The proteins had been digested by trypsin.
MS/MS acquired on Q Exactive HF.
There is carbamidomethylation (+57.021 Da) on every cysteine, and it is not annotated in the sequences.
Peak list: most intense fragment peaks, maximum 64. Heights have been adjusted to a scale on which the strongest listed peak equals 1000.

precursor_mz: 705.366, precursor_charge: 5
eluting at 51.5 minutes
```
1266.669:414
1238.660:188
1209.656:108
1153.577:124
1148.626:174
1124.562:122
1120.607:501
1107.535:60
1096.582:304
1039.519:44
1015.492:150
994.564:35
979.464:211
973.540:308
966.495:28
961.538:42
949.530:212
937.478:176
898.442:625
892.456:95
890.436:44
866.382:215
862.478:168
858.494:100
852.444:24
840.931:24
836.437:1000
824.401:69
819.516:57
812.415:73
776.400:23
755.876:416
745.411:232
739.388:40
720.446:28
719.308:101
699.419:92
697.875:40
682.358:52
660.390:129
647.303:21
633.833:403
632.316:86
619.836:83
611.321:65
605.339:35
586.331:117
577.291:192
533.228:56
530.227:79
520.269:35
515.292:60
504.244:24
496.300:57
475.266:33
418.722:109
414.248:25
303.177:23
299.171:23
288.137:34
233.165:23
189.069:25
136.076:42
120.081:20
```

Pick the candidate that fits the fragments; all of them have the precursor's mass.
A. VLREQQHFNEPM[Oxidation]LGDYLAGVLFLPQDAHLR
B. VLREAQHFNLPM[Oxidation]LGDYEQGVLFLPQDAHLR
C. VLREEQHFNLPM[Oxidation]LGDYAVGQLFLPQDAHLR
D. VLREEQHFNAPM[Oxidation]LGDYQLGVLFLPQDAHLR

Answer: C

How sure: 0.99
Explained peaks:
* 120.081 = immonium F
* 136.076 = immonium Y
* 299.171 = internal GQL
* 418.722 = y7++
* 475.266 = y8++
* 496.300 = y4
* 504.244 = b12+++
* 520.269 = b8++
* 530.227 = internal PM[Oxidation]LGD
* 577.291 = b9++
* 605.339 = y10++
* 611.321 = y5
* 633.833 = b10++
* 682.358 = b11++
* 697.875 = y12++
* 739.388 = y6
* 755.876 = b12++
* 812.415 = b13++
* 836.437 = y7
* 840.931 = b14++
* 892.456 = b7
* 898.442 = b15++
* 949.530 = y8
* 1015.492 = b17++
* 1039.519 = b8
* 1096.582 = y9
* 1153.577 = b9
* 1209.656 = y10
* 1238.660 = a10
* 1266.669 = b10